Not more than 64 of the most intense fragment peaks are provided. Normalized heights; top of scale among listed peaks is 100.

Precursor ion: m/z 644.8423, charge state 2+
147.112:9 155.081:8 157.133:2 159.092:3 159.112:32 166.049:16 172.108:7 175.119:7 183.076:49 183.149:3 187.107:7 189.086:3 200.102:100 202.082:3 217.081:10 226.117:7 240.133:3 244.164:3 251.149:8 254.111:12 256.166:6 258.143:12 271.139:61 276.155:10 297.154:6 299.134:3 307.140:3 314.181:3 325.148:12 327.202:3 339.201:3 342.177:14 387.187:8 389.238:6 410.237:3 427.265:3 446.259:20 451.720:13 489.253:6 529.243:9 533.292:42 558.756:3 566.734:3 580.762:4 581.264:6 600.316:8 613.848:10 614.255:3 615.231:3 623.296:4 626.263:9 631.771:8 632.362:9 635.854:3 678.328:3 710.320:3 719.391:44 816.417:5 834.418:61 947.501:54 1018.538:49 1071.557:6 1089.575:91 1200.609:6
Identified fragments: 147.112 (y1) | 276.155 (y2) | 389.238 (y3) | 446.259 (y4) | 533.292 (y5) | 632.362 (y6) | 719.391 (y7) | 834.418 (y8) | 947.501 (y9) | 1018.538 (y10) | 1089.575 (y11) | 200.102 (b2) | 271.139 (b3) | 342.177 (b4) | 258.143 (y2-H2O) | 1071.557 (y11-H2O) | 1200.609 (y12-NH3) | 600.316 (y12-H2O(2+)) | 183.076 (b2-NH3) | 254.111 (b3-NH3) | 325.148 (b4-NH3) | 172.108 (a2) | 314.181 (a4) | 159.112 (internal SV-CO) | 187.107 (internal SV) | 256.166 (internal AAL) | 387.187 (internal ALDS)
Call: AQAALDSVSGLEK - 99%
Modified residues: none
Calculated monoisotopic mass: 1287.6670 Da
Precursor mass error: +2.3 ppm
Share of listed intensity explained: 79%
Bonds covered: 11 of 12
Stretches of unproven order: A1-Q2

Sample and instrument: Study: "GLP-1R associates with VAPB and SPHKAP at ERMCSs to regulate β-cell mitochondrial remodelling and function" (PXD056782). Source organism: Rattus norvegicus. Peptides were produced with trypsin as the protease. Acquired on Q Exactive with HCD.